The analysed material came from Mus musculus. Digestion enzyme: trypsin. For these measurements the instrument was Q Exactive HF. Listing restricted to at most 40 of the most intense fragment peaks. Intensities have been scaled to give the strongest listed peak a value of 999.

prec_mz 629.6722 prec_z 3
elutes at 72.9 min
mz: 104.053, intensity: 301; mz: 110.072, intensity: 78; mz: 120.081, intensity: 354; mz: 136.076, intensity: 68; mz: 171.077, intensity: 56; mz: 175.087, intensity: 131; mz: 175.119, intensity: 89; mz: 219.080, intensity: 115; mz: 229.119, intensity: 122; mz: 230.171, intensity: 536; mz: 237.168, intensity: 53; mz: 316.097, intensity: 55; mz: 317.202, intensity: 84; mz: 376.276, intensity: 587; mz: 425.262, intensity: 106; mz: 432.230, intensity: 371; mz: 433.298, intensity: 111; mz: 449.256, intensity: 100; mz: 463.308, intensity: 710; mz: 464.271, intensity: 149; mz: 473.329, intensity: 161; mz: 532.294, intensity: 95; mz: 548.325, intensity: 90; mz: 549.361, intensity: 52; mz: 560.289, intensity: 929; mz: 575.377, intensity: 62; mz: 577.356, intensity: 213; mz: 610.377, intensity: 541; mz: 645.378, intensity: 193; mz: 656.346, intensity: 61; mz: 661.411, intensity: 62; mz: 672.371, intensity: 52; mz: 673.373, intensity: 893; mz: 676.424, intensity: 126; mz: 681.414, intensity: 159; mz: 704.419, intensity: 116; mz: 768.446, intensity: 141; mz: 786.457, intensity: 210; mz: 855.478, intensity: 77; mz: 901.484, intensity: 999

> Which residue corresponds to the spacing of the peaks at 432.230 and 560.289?
It works out to 128.059, which fits glutamine (Q) (residue mass 128.059).

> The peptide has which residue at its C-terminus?
That is lysine (K).

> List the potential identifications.
[TMT6plex]-SDQLLDMSSAFSK[TMT6plex] [secure, 99%]

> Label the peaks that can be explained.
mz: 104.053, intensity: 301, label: Imm-M; mz: 110.072, intensity: 78, label: none; mz: 120.081, intensity: 354, label: Imm-F; mz: 136.076, intensity: 68, label: none; mz: 171.077, intensity: 56, label: none; mz: 175.087, intensity: 131, label: none; mz: 175.119, intensity: 89, label: none; mz: 219.080, intensity: 115, label: internal-MS; mz: 229.119, intensity: 122, label: internal-LD; mz: 230.171, intensity: 536, label: whole tag; mz: 237.168, intensity: 53, label: none; mz: 316.097, intensity: 55, label: none; mz: 317.202, intensity: 84, label: b1; mz: 376.276, intensity: 587, label: y1; mz: 425.262, intensity: 106, label: none; mz: 432.230, intensity: 371, label: b2; mz: 433.298, intensity: 111, label: none; mz: 449.256, intensity: 100, label: none; mz: 463.308, intensity: 710, label: y2; mz: 464.271, intensity: 149, label: none; mz: 473.329, intensity: 161, label: none; mz: 532.294, intensity: 95, label: a3; mz: 548.325, intensity: 90, label: none; mz: 549.361, intensity: 52, label: none; mz: 560.289, intensity: 929, label: b3; mz: 575.377, intensity: 62, label: none; mz: 577.356, intensity: 213, label: none; mz: 610.377, intensity: 541, label: y3; mz: 645.378, intensity: 193, label: a4; mz: 656.346, intensity: 61, label: b4-NH3; mz: 661.411, intensity: 62, label: none; mz: 672.371, intensity: 52, label: none; mz: 673.373, intensity: 893, label: b4; mz: 676.424, intensity: 126, label: none; mz: 681.414, intensity: 159, label: y4; mz: 704.419, intensity: 116, label: none; mz: 768.446, intensity: 141, label: y5; mz: 786.457, intensity: 210, label: b5; mz: 855.478, intensity: 77, label: y6; mz: 901.484, intensity: 999, label: b6

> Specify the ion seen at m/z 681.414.
m/z 681.414 corresponds to y4, i.e. the last 4 residues (AFSK), charge 1+.

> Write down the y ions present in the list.
y1, y2, y3, y4, y5 and y6.